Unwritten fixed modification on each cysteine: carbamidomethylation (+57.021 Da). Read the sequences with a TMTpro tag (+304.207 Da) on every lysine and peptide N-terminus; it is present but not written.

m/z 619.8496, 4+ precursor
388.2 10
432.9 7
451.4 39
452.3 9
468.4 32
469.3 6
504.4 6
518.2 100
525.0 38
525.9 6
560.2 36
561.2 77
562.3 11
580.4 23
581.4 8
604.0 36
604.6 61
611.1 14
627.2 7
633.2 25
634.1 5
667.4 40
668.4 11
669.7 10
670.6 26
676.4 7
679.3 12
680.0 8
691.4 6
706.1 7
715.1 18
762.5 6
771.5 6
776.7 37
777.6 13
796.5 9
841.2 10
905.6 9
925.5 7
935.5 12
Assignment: LEADMALAKEESEK (confidence 99%)
Mods: only the fixed ones
Matched intensity: 40%
Bond coverage: 8 of 13
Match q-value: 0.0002
Protein's organism: Homo sapiens
Precursor neutral mass: 2475.369 Da
Order taken from the database: L1-A6
Marked peaks: 451.4 -> y1, 452.3 -> y1 isotope, 525.0 -> b7^2+, 560.2 -> b8^2+, 580.4 -> y2, 581.4 -> y2 isotope, 667.4 -> y3, 668.4 -> y3 isotope, 706.1 -> y7-18^2+, 715.1 -> y7^2+, 762.5 -> y8-18^2+, 771.5 -> y8^2+, 776.7 -> b9^2+, 796.5 -> y4, 841.2 -> b10^2+, 905.6 -> b11^2+, 925.5 -> y5, 935.5 -> b6

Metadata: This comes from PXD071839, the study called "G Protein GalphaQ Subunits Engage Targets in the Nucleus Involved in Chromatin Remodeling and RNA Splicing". The specimen is from Homo sapiens. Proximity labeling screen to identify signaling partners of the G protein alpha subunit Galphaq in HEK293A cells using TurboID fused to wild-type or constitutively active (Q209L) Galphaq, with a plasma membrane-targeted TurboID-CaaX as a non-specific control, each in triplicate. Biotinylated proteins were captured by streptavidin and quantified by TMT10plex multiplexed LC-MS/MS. Sample conditions: strain: HEK293A; material: cells; extract: streptavidin pulldown of biotinylated proteins; multiplexed conditions: Galphaq(Q209L)-TurboID, Galphaq(wild type)-TurboID, TurboID-CaaX control. The enzyme used for digestion was trypsin. The peptide ions were fragmented by CID; the mass spectrometer was Orbitrap Fusion. Fragment masses are of low resolution, good to about 0.5 m/z.